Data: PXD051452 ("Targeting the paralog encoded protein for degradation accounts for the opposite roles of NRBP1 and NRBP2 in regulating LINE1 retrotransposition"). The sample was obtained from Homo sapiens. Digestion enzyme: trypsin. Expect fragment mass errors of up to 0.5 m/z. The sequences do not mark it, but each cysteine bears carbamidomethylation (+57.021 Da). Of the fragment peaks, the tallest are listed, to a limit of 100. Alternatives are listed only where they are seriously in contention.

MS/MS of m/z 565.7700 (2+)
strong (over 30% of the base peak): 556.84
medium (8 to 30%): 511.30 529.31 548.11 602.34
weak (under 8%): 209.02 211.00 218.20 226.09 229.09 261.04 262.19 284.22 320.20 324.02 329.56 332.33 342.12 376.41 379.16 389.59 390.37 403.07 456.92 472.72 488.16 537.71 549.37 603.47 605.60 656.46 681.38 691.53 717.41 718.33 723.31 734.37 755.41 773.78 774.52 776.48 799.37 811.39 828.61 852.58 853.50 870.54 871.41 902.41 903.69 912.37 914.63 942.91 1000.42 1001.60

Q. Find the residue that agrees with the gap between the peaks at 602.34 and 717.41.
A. Gap of 115.07 observed, consistent with residue mass 115.03 for aspartate (D).

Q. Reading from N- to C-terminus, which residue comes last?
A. The residue is lysine (K).

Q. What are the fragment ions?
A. y5 = 602.34, y6 = 717.41, y8 2+ = 472.72, b5 = 529.31, b7 = 755.41, b8 = 870.54, y4-NH3 = 488.16, b5-H2O = 511.30, precursor-H2O 2+ = 556.84, y6 13C = 718.33, b8 13C = 871.41

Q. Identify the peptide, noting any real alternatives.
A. EGVKDPEDNK, probability 99%

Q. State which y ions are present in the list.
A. y5, y6 and y8.

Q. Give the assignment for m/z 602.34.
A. The signal at m/z 602.34 is annotated y5: the last 5 residues (PEDNK), charge 1+.